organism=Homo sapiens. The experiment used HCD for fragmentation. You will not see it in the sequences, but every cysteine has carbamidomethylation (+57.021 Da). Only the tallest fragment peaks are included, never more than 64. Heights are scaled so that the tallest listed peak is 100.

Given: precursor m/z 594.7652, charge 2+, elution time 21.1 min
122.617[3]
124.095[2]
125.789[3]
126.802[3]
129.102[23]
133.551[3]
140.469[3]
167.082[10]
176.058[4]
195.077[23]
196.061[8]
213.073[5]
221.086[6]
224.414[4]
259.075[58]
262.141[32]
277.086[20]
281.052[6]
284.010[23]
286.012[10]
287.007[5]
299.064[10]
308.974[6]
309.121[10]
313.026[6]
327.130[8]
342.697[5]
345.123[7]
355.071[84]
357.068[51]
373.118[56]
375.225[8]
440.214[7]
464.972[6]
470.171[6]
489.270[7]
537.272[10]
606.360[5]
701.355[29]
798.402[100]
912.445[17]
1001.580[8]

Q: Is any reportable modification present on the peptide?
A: Yes, oxidation on M2.

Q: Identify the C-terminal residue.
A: Aspartate (D)

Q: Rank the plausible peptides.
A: EM(ox)NPPDNIKD
Confidence in the match: 99%
Next best: none

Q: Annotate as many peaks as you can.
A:
ion	m/z
y2	262.141
y3	375.225
y4	489.270
y6	701.355
y7	798.402
y8	912.445
b2	277.086
b2-H2O	259.075
b3-CH4SO	327.130
b3-H2O	373.118
b4-H2O	470.171
internal-PDNI	440.214
internal-PPDNI	537.272

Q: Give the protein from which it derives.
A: Interleukin-18 (IL18, Q14116), residues 121 to 130.

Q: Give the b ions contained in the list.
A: b2.

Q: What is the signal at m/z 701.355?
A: At m/z 701.355: y6, corresponding to the last 6 residues (PDNIKD), charge 1+.

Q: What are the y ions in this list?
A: y2, y3, y4, y6, y7 and y8.